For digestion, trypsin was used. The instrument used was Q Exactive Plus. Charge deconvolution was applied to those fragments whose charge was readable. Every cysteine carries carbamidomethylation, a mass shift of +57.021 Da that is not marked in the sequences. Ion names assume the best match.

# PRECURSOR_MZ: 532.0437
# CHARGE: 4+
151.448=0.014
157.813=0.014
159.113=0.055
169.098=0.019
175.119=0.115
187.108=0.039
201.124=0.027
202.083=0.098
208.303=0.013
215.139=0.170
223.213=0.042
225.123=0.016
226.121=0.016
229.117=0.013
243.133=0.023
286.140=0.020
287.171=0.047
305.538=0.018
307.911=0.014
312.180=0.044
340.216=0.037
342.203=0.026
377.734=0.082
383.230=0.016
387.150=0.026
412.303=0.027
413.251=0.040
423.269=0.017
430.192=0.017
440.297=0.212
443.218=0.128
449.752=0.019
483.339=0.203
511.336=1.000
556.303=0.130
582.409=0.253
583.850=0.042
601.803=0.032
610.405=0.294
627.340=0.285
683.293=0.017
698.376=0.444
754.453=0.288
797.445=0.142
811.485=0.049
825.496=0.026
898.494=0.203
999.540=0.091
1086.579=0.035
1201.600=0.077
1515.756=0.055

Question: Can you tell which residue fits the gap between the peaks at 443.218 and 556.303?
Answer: The gap amounts to 113.085; the matching residue is leucine or isoleucine (L/I) at residue mass 113.084.

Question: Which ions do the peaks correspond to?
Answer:
mz,ion
175.119,y1+ +R
312.180,y2+ +H
443.218,y3+ +M
556.303,y4+ +L
627.340,y5+ +A
698.376,y6+ +A
797.445,y7+ +V
898.494,y8+ +T
449.752,y8++
999.540,y9+ +T
1086.579,y10+ +S
1201.600,y11+ +D
1515.756,y15+
440.297,b4+
511.336,b5+ +A
610.405,b6+ +V
754.453,b8+ +SG
377.734,b8++
811.485,b9+ +G
423.269,b4-NH3+
340.216,b7-H2O++
412.303,a4+
483.339,a5+
582.409,a6+
159.113,int(VS-CO)
169.098,int(VS-H2O)
187.108,int(VS)
201.124,int(TV)
202.083,int(SGG)
229.117,int(ID)
286.140,int(GID)

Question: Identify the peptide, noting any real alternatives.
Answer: RVLAAVSGGIDSTTVAALMHR (secure, 99%)